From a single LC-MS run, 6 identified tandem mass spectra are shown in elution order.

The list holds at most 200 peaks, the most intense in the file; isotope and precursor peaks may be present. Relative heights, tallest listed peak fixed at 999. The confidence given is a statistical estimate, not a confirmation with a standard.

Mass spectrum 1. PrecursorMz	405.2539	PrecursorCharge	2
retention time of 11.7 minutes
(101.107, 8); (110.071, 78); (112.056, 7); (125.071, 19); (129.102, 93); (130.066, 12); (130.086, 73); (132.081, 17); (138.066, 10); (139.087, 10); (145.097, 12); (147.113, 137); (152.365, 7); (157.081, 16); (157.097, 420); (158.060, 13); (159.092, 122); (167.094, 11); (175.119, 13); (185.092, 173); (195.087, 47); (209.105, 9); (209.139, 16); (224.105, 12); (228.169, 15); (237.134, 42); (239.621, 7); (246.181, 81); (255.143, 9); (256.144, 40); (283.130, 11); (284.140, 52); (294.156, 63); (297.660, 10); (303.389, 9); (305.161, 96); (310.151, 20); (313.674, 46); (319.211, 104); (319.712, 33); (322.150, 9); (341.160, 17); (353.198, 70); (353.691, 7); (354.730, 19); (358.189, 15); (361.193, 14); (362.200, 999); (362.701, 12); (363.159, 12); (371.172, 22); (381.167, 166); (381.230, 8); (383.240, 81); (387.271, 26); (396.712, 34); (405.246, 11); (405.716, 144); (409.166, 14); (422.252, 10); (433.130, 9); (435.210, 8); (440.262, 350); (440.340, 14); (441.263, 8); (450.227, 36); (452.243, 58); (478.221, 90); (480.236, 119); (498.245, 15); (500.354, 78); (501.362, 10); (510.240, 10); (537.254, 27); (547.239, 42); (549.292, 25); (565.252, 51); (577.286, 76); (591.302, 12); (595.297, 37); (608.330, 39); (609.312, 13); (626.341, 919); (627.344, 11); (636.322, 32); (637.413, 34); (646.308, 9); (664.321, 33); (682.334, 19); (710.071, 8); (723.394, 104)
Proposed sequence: TAHLVIR [0.90]
PTMs: none
Bonds covered: 5 of 6
Stretches of unproven order: V5-I6
Fragment ions:
* 175.119 = y1
* 387.271 = y3
* 500.354 = y4
* 637.413 = y5
* 319.211 = y5^2+
* 354.730 = y6^2+
* 310.151 = b3
* 145.097 = a2
* 110.071 = imm. H
* 319.712 = y5^2+ isotope
* 501.362 = y4 isotope
Further peaks fit a co-eluting peptide: SPWGHVK/2 at m/z 405.72, with y1 147.113, b2 185.092, y2 246.181, b3 371.172, y3 383.240, y4 440.262, b5 565.252, y5 626.341, b6 664.321, y6 723.394

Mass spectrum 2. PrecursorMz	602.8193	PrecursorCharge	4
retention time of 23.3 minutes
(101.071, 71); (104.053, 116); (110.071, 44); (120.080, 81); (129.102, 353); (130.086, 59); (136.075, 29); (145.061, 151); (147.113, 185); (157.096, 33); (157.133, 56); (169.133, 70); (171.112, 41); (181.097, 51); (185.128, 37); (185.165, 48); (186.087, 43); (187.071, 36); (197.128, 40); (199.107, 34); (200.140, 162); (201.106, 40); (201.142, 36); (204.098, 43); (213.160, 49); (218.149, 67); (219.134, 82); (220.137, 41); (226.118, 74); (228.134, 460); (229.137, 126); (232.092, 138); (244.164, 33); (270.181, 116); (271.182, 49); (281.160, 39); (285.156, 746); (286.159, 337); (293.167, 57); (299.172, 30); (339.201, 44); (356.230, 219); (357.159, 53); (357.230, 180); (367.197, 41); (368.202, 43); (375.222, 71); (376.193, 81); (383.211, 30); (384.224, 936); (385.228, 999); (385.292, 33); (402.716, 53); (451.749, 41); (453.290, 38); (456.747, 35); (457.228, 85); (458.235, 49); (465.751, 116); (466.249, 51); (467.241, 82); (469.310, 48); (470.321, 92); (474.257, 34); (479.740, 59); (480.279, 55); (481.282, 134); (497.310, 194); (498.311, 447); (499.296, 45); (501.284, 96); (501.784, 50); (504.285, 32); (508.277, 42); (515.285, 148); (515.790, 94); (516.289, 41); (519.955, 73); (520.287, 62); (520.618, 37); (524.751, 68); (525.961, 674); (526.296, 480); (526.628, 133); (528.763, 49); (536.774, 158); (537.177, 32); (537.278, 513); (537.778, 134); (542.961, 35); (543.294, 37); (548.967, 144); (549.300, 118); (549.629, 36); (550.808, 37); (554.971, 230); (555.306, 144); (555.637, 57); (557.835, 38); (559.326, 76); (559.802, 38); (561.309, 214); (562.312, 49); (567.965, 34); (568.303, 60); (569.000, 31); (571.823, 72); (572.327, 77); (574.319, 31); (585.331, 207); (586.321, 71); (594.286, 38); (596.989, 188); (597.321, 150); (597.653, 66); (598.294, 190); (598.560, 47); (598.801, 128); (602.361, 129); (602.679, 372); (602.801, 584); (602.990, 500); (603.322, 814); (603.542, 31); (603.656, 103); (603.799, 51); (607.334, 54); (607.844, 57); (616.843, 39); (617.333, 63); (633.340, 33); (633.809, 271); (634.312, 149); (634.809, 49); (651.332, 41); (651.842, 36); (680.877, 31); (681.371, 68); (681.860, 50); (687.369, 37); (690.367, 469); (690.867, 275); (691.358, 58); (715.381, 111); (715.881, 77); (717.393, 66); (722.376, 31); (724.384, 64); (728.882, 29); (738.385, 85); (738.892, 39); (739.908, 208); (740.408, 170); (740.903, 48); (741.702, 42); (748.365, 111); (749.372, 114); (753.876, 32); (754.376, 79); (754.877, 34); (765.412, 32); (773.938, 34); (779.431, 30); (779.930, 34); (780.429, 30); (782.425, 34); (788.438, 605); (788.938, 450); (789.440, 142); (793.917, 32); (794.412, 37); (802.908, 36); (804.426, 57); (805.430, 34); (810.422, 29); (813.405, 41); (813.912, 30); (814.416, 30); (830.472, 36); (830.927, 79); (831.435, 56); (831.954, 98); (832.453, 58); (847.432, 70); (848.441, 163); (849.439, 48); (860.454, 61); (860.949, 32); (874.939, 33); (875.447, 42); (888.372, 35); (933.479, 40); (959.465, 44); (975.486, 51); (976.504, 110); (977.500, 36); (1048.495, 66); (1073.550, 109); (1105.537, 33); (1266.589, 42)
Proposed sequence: RYHKPTFVIAFDESGVGKGSGR [0.99]
PTMs: none
Bonds covered: 16 of 21
Stretches of unproven order: R1-H3, G19-R22
Fragment ions:
* 376.193 = y4
* 504.285 = y5
* 561.309 = y6
* 281.160 = y6^2+
* 717.393 = y8
* 804.426 = y9
* 402.716 = y9^2+
* 933.479 = y10
* 467.241 = y10^2+
* 1048.495 = y11
* 524.751 = y11^2+
* 598.294 = y12^2+
* 1266.589 = y13
* 633.809 = y13^2+
* 813.405 = y16^2+
* 976.504 = y19^2+
* 651.332 = y19^3+
* 457.228 = b3
* 585.331 = b4
* 293.167 = b4^2+
* 228.134 = b5^3+
* 465.751 = b7^2+
* 515.285 = b8^2+
* 571.823 = b9^2+
* 607.334 = b10^2+
* 680.877 = b11^2+
* 738.385 = b12^2+
* 802.908 = b13^2+
* 874.939 = b15^2+
* 568.303 = b4-NH3
* 765.412 = b6-H2O
* 383.211 = b6-H2O^2+
* 456.747 = b7-H2O^2+
* 793.917 = b13-H2O^2+
* 598.560 = parent-NH3^4+
* 110.071 = imm. H
* 120.080 = imm. F
* 136.075 = imm. Y
* 458.235 = b3 isotope
* 466.249 = b7^2+ isotope
* 515.790 = b8^2+ isotope
* 516.289 = b8^2+ 2nd isotope
* 562.312 = y6 isotope
* 572.327 = b9^2+ isotope
* 598.801 = y12^2+ isotope
* 634.312 = y13^2+ isotope
* 634.809 = y13^2+ 2nd isotope
* 738.892 = b12^2+ isotope
* 794.412 = b13-H2O^2+ isotope
* 805.430 = y9 isotope
* 813.912 = y16^2+ isotope
* 814.416 = y16^2+ 2nd isotope
* 875.447 = b15^2+ isotope
Further peaks fit a co-eluting peptide: MPQVDMNAVAK/2 at m/z 602.30, with y1 147.113, y2 218.149, b3 357.159, y7 748.365, y8 847.432, y9 975.486

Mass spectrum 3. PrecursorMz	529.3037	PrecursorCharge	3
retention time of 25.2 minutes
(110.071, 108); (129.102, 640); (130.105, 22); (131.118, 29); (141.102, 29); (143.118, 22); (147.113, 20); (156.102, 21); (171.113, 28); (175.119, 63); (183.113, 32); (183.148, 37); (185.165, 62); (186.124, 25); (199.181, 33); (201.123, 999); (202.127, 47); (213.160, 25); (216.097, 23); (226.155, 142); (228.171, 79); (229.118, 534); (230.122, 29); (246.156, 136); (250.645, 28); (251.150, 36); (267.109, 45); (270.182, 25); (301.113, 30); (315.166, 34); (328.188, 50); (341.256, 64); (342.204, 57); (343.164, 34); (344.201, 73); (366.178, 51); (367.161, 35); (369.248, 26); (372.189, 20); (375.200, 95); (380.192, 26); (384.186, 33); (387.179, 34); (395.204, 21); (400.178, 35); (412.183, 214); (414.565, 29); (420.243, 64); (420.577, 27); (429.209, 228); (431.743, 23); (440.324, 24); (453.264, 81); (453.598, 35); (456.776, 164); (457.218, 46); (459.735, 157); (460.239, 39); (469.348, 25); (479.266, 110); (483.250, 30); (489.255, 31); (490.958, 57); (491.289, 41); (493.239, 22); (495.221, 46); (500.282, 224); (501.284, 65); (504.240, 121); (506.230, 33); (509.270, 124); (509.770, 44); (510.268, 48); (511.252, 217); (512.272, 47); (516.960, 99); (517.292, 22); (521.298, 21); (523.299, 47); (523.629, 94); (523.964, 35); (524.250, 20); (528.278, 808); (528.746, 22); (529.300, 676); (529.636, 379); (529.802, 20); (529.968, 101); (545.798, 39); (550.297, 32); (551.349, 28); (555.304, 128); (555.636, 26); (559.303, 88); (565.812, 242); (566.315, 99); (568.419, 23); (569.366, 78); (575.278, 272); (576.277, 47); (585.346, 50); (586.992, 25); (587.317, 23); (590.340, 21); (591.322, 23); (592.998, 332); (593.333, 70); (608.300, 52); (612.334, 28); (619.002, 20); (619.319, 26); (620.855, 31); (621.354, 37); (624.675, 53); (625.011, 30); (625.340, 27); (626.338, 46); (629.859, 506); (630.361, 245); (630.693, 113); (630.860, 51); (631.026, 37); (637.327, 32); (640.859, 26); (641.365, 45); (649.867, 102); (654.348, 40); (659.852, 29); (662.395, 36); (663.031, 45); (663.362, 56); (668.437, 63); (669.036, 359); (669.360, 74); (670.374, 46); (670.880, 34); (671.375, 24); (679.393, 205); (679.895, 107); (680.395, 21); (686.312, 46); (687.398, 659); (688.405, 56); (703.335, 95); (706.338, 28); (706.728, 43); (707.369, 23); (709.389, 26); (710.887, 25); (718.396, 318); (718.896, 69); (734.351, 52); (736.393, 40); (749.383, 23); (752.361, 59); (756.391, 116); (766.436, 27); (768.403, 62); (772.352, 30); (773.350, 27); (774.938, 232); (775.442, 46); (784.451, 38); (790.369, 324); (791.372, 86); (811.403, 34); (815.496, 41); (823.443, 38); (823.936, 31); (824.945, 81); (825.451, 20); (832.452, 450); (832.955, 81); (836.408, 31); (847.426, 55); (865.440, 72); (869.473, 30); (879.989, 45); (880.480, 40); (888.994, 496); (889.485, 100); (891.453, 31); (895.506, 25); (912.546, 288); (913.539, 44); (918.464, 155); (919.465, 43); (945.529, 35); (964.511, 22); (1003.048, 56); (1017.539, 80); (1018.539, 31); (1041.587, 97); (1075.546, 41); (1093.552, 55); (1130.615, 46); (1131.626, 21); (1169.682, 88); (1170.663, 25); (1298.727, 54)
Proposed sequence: DLVKLVKSQAEEAR [0.99]
PTMs: none
Bonds covered: 13 of 13
Stretches of unproven order: none
Fragment ions:
* 175.119 = y1
* 246.156 = y2
* 375.200 = y3
* 504.240 = y4
* 575.278 = y5
* 703.335 = y6
* 790.369 = y7
* 918.464 = y8
* 459.735 = y8^2+
* 1017.539 = y9
* 509.270 = y9^2+
* 1130.615 = y10
* 565.812 = y10^2+
* 629.859 = y11^2+
* 420.243 = y11^3+
* 679.393 = y12^2+
* 453.264 = y12^3+
* 490.958 = y13^3+
* 229.118 = b2
* 328.188 = b3
* 569.366 = b5
* 668.437 = b6
* 686.312 = y6-NH3
* 343.164 = y6-H2O^2+
* 772.352 = y7-H2O
* 387.179 = y7-NH3^2+
* 620.855 = y11-H2O^2+
* 201.123 = a2
* 523.299 = parent-H2O^3+
* 523.629 = parent-NH3^3+
* 529.300 = parent^3+
* 341.256 = LVK internal
* 440.324 = VKLV internal
* 469.348 = KLVK internal
* 202.127 = a2 isotope
* 230.122 = b2 isotope
* 420.577 = y11^3+ isotope
* 453.598 = y12^3+ isotope
* 460.239 = y8^2+ isotope
* 491.289 = y13^3+ isotope
* 509.770 = y9^2+ isotope
* 510.268 = y9^2+ 2nd isotope
* 523.964 = parent-NH3^3+ isotope
* 529.636 = parent^3+ isotope
* 529.968 = parent^3+ 2nd isotope
* 566.315 = y10^2+ isotope
* 576.277 = y5 isotope
* 621.354 = y11-H2O^2+ isotope
* 630.361 = y11^2+ isotope
* 630.860 = y11^2+ 2nd isotope
* 679.895 = y12^2+ isotope
* 680.395 = y12^2+ 2nd isotope
* 773.350 = y7-H2O isotope
* 791.372 = y7 isotope
* 919.465 = y8 isotope
* 1018.539 = y9 isotope
* 1131.626 = y10 isotope
Further peaks fit a co-eluting peptide: KGENVIDILDLHEKEPKPVRGMK/5 at m/z 529.90, with y1 147.113, b2 186.124, b3 315.166, b4 429.209, b5 528.278, y5 590.340, b6 641.365, y6 687.398, b7 756.391, y7 815.496, b8 869.473, y8 912.546, y9 1041.587, y10 1169.682, y11 1298.727

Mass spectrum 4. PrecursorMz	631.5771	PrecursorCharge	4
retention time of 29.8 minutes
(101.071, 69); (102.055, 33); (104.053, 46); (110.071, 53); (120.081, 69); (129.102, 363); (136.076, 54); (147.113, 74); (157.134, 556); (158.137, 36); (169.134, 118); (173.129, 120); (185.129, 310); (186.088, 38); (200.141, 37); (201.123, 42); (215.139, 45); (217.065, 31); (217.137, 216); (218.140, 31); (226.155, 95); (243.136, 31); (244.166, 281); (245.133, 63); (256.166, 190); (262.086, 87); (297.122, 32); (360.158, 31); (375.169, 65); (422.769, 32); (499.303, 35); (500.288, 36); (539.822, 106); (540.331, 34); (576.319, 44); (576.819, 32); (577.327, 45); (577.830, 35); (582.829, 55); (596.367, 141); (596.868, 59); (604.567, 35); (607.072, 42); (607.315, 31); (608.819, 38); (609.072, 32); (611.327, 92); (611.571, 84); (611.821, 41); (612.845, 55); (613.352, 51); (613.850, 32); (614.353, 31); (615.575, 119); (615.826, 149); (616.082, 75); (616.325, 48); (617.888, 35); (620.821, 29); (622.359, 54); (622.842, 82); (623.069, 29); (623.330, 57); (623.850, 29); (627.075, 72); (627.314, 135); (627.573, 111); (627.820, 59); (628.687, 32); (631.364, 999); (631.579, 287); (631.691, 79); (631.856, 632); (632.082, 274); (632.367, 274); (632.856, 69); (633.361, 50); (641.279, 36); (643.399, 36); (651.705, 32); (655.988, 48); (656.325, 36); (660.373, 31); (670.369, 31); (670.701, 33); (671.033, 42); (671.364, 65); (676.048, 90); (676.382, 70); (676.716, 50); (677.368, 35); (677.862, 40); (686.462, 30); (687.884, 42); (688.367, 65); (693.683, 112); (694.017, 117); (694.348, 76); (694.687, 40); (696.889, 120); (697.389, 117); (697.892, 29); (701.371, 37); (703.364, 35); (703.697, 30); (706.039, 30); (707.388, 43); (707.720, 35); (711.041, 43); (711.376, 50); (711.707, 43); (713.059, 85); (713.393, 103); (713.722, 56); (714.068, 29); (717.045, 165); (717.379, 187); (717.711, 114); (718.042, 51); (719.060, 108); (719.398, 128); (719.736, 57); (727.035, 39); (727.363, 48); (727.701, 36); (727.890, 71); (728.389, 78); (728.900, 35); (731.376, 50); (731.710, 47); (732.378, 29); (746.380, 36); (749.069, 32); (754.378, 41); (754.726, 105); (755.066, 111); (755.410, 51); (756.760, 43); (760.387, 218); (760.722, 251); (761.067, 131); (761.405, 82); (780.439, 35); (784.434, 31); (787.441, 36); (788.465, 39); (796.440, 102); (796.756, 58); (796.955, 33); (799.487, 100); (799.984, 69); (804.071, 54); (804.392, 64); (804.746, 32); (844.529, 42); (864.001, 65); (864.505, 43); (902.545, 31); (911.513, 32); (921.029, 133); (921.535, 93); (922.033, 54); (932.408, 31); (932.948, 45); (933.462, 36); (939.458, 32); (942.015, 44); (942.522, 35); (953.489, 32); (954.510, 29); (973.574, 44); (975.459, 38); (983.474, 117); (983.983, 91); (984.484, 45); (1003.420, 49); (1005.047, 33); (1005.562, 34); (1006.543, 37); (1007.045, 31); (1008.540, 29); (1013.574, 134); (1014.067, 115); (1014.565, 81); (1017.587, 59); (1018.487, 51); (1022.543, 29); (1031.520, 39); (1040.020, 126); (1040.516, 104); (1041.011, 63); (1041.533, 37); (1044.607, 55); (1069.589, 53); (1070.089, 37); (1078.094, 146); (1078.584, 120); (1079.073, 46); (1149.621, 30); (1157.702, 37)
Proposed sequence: M(ox)NIHEYQAKQLFERFGVATPK [0.99]
PTMs: oxidation on M1
Bonds covered: 13 of 20
Stretches of unproven order: M1-N2, Y6-Q7, Q10-L11, E13-V17
Fragment ions:
* 147.113 = y1
* 244.166 = y2
* 576.319 = y10^2+
* 696.889 = y12^2+
* 796.440 = y14^2+
* 942.015 = y16^2+
* 1006.543 = y17^2+
* 671.364 = y17^3+
* 717.045 = y18^3+
* 754.726 = y19^3+
* 262.086 = b2
* 375.169 = b3
* 641.279 = b5
* 932.408 = b7
* 1003.420 = b8
* 760.387 = b12^2+
* 703.364 = b17^3+
* 727.035 = b18^3+
* 129.102 = y1-H2O
* 226.155 = y2-H2O
* 687.884 = y12-H2O^2+
* 688.367 = y12-NH3^2+
* 787.441 = y14-H2O^2+
* 615.575 = parent-CH4SO^4+
* 627.075 = parent-H2O^4+
* 627.314 = parent-NH3^4+
* 631.579 = parent^4+
* 101.071 = imm. Q
* 102.055 = imm. E
* 104.053 = imm. M
* 110.071 = imm. H
* 120.081 = imm. F
* 136.076 = imm. Y
* 576.819 = y10^2+ isotope
* 615.826 = parent-CH4SO^4+ isotope
* 616.082 = parent-CH4SO^4+ 2nd isotope
* 697.389 = y12^2+ isotope
* 697.892 = y12^2+ 2nd isotope
* 703.697 = b17^3+ isotope
* 717.379 = y18^3+ isotope
* 717.711 = y18^3+ 2nd isotope
* 718.042 = y18^3+ 3rd isotope
* 727.363 = b18^3+ isotope
* 727.701 = b18^3+ 2nd isotope
* 755.066 = y19^3+ isotope
* 942.522 = y16^2+ isotope
* 1007.045 = y17^2+ isotope
Further peaks fit a co-eluting peptide: AIAIEGQNEAQIKIAESAAKLQVK/4 at m/z 631.61, with b2 185.129, b3 256.166, y8 844.529, y9 973.574, y10 1044.607

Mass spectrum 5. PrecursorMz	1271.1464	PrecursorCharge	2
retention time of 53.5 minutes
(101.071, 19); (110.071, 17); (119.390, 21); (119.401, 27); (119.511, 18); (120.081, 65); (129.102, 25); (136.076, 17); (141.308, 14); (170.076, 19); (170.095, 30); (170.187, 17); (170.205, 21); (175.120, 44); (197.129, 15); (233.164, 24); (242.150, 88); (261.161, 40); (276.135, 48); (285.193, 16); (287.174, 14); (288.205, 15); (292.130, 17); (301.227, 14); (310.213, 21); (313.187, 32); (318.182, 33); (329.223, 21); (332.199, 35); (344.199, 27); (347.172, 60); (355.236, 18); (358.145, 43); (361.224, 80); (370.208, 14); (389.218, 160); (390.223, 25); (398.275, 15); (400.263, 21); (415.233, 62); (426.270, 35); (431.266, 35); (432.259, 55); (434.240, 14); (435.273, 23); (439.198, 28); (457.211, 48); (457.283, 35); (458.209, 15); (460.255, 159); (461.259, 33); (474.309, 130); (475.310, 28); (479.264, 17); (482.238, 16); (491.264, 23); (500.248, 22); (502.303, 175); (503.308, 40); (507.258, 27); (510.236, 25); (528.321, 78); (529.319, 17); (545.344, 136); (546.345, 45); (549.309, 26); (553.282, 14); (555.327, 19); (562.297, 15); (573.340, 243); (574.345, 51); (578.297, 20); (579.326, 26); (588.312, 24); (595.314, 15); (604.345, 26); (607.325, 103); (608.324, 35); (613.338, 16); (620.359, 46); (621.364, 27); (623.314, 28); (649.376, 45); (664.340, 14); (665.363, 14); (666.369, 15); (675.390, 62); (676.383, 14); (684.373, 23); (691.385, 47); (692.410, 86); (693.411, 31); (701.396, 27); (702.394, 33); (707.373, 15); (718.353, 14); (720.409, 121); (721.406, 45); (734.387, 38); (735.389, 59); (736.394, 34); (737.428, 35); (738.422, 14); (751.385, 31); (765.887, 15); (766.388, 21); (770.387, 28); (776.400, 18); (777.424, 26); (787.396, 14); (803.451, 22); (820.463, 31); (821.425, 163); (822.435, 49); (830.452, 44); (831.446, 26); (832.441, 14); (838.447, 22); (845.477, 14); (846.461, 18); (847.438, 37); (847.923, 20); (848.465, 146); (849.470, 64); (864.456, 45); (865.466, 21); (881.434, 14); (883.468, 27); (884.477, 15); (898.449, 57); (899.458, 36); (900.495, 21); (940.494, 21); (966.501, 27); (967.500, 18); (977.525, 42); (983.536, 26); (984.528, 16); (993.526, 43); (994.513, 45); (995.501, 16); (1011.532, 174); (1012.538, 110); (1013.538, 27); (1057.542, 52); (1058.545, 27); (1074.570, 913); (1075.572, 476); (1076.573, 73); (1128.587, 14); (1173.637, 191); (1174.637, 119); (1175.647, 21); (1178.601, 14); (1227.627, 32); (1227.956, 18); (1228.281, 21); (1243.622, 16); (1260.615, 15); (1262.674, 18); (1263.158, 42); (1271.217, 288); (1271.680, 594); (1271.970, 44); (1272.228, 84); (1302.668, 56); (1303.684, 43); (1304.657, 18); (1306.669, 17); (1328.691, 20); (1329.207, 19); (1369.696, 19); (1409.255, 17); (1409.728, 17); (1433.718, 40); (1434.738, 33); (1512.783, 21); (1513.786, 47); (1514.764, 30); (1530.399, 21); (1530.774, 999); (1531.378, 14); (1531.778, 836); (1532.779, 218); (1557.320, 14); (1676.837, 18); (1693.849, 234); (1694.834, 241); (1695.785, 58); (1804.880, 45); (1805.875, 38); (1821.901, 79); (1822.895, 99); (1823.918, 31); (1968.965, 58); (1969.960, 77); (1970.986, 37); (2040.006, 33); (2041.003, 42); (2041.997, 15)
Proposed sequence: AGLFLAFQYPMEVPGVSNANFLR [0.90]
PTMs: none
Bonds covered: 19 of 22
Stretches of unproven order: A1-L3, G15-V16
Fragment ions:
* 175.120 = y1
* 288.205 = y2
* 435.273 = y3
* 549.309 = y4
* 620.359 = y5
* 734.387 = y6
* 821.425 = y7
* 977.525 = y9
* 1074.570 = y10
* 1173.637 = y11
* 1302.668 = y12
* 1433.718 = y13
* 1530.774 = y14
* 765.887 = y14^2+
* 1693.849 = y15
* 1821.901 = y16
* 1968.965 = y17
* 2040.006 = y18
* 242.150 = b3
* 389.218 = b4
* 502.303 = b5
* 573.340 = b6
* 720.409 = b7
* 848.465 = b8
* 1011.532 = b9
* 1057.542 = y10-NH3
* 1512.783 = y14-H2O
* 1804.880 = y16-NH3
* 555.327 = b6-H2O
* 702.394 = b7-H2O
* 830.452 = b8-H2O
* 993.526 = b9-H2O
* 994.513 = b9-NH3
* 101.071 = a2
* 361.224 = a4
* 474.309 = a5
* 545.344 = a6
* 692.410 = a7
* 983.536 = a9
* 197.129 = VP internal
* 233.164 = LF-CO internal
* 261.161 = LF internal
* 276.135 = FQ internal
* 292.130 = QY internal
* 318.182 = GLF internal
* 332.199 = FLA internal
* 347.172 = AFQ internal
* 358.145 = PME internal
* 431.266 = GLFL internal
* 439.198 = FQY internal
* 457.211 = PMEV internal
* 460.255 = LAFQ internal
* 479.264 = FLAF internal
* 510.236 = AFQY internal
* 120.081 = imm. F
* 136.076 = imm. Y
* 390.223 = b4 isotope
* 461.259 = LAFQ internal isotope
* 475.310 = a5 isotope
* 503.308 = b5 isotope
* 546.345 = a6 isotope
* 574.345 = b6 isotope
* 621.364 = y5 isotope
* 693.411 = a7 isotope
* 721.406 = b7 isotope
* 766.388 = y14^2+ isotope
* 822.435 = y7 isotope
* 849.470 = b8 isotope
* 1012.538 = b9 isotope
* 1013.538 = b9 2nd isotope
* 1058.545 = y10-NH3 isotope
* 1075.572 = y10 isotope
* 1076.573 = y10 2nd isotope
* 1174.637 = y11 isotope
* 1175.647 = y11 2nd isotope
* 1531.778 = y14 isotope
* 1532.779 = y14 2nd isotope
* 1805.875 = y16-NH3 isotope
* 1822.895 = y16 isotope
* 1969.960 = y17 isotope
* 2041.003 = y18 isotope
* 2041.997 = y18 2nd isotope

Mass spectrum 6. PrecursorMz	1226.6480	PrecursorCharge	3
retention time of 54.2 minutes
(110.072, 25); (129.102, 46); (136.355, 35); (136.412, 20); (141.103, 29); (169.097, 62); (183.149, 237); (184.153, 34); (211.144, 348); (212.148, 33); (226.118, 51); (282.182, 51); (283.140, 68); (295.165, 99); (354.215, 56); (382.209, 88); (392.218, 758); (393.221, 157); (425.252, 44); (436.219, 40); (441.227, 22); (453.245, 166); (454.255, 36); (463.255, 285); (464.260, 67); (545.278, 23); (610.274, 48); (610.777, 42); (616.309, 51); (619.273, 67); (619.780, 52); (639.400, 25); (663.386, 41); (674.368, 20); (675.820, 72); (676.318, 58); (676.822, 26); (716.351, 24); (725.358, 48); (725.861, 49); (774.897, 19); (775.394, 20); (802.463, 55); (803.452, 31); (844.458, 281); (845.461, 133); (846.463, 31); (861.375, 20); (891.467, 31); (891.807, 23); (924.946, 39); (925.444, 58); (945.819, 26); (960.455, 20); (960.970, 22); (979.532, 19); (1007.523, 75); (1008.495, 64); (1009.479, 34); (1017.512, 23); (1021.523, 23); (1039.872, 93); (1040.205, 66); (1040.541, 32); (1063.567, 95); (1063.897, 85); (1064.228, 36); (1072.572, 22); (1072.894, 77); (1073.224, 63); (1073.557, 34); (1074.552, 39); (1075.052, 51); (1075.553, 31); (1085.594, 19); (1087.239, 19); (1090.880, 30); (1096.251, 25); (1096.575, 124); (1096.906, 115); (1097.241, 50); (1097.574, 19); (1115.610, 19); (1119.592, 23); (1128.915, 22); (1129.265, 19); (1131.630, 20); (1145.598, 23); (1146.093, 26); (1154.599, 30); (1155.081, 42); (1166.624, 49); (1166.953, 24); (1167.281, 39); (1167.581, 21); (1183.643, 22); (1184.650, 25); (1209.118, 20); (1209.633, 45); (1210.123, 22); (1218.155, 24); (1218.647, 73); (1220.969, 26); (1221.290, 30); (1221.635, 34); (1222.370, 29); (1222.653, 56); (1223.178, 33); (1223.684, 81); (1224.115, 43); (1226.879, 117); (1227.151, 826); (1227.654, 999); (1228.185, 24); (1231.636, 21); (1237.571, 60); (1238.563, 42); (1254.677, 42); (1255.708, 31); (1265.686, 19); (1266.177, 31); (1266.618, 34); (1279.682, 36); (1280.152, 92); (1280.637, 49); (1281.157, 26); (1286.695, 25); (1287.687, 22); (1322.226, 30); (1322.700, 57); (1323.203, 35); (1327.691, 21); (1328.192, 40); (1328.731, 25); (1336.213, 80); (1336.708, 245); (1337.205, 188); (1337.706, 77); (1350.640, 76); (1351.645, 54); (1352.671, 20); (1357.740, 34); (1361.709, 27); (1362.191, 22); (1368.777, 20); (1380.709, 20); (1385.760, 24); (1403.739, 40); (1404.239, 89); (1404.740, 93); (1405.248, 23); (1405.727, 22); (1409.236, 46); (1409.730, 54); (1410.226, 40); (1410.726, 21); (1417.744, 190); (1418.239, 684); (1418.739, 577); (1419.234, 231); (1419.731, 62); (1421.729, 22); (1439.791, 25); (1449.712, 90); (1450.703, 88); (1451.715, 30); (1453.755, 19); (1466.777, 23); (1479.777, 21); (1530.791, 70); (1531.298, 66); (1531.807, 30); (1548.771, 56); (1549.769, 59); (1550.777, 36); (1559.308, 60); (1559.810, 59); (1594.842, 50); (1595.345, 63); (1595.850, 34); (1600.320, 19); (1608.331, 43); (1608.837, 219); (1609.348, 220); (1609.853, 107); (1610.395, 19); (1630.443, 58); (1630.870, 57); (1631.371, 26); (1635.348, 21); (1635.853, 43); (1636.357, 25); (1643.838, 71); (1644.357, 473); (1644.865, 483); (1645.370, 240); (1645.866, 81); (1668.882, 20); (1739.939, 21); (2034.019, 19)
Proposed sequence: LTDEDRMFGTALVVGNEAIKFHLLYPQGVAPLY [0.90]
PTMs: none
Bonds covered: 14 of 32
Stretches of unproven order: L1-M7, F8-A11, G15-E17, I19-F21, H22-L23, P26-V29, L32-Y33
Fragment ions:
* 295.165 = y2
* 392.218 = y3
* 463.255 = y4
* 844.458 = y8
* 1007.523 = y9
* 861.375 = b7
* 1237.571 = b11
* 619.273 = b11^2+
* 1350.640 = b12
* 675.820 = b12^2+
* 1449.712 = b13
* 725.358 = b13^2+
* 1548.771 = b14
* 774.897 = b14^2+
* 924.946 = b17^2+
* 960.455 = b18^2+
* 1154.599 = b21^2+
* 1279.682 = b23^2+
* 1336.213 = b24^2+
* 1417.744 = b25^2+
* 1608.331 = b29^2+
* 1643.838 = b30^2+
* 610.274 = b11-H2O^2+
* 716.351 = b13-H2O^2+
* 1530.791 = b14-H2O
* 1008.495 = b19-NH3^2+
* 1145.598 = b21-H2O^2+
* 1327.691 = b24-NH3^2+
* 1409.236 = b25-NH3^2+
* 1549.769 = b28-H2O^2+
* 1635.348 = b30-NH3^2+
* 1739.939 = b32-H2O^2+
* 1220.969 = parent-NH3^3+
* 282.182 = APL internal
* 283.140 = PQG internal
* 382.209 = PQGV internal
* 453.245 = PQGVA internal
* 110.072 = imm. H
* 393.221 = y3 isotope
* 464.260 = y4 isotope
* 610.777 = b11-H2O^2+ isotope
* 619.780 = b11^2+ isotope
* 676.318 = b12^2+ isotope
* 676.822 = b12^2+ 2nd isotope
* 725.861 = b13^2+ isotope
* 775.394 = b14^2+ isotope
* 845.461 = y8 isotope
* 846.463 = y8 2nd isotope
* 925.444 = b17^2+ isotope
* 1146.093 = b21-H2O^2+ isotope
* 1328.192 = b24-NH3^2+ isotope
* 1336.708 = b24^2+ isotope
* 1337.205 = b24^2+ 2nd isotope
* 1337.706 = b24^2+ 3rd isotope
* 1351.645 = b12 isotope
* 1409.730 = b25-NH3^2+ isotope
* 1410.226 = b25-NH3^2+ 2nd isotope
* 1410.726 = b25-NH3^2+ 3rd isotope
* 1531.807 = b14-H2O isotope
* 1635.853 = b30-NH3^2+ isotope
* 1636.357 = b30-NH3^2+ 2nd isotope

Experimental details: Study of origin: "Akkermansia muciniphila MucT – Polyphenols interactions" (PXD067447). Taxon: Akkermansia muciniphila ATCC BAA-835. Experimental condition: strain: MucT (ATCC BAA-835); material: cells; medium: basal medium; treatment: vehicle control; time: 21 h. Digestion enzyme: trypsin. The measurements used Orbitrap Exploris 480 as the mass spectrometer and HCD for fragmentation.